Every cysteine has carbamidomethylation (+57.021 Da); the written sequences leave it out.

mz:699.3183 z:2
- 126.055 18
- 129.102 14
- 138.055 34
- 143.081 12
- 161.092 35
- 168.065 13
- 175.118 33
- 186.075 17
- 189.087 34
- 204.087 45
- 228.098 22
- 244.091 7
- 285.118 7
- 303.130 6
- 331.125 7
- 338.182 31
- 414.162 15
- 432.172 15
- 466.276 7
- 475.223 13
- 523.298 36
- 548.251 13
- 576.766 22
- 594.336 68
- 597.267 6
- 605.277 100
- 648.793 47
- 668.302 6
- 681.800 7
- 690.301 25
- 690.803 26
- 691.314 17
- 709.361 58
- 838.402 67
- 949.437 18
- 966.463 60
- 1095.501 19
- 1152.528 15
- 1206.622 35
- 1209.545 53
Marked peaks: a2 (161.092) | y1 (175.118) | b2 (189.087) | b3-H2O (228.098) | internal GGE (244.091) | b4-H2O (285.118) | b4 (303.130) | internal SGGE (331.125) | y2 (338.182) | b5-H2O (414.162) | b5 (432.172) | y3 (466.276) | y8-NH3^2 (475.223) | y4 (523.298) | y9^2 (548.251) | y10^2 (576.766) | y5 (594.336) | y11^2 (605.277) | y12^2 (648.793) | prec-NH3^2 (690.803) | y6 (709.361) | y7 (838.402) | y8-NH3 (949.437) | y8 (966.463) | y9 (1095.501) | y10 (1152.528) | y11 (1209.545)
Rank 1: TSGGEQEDAGKYR
Reliability: 0.99
Not ruled out: none close
Mods: none
Theoretical neutral mass: 1396.6219 Da
Error: +0.1 ppm
Matched intensity: 77%
Bond coverage: 12 of 12
Protein match: Coatomer subunit beta (100114081, A0A7M7GBU4)
Species: Nasonia vitripennis

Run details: Species sampled: Nasonia vitripennis. Protease: trypsin. Instrument = Q Exactive HF.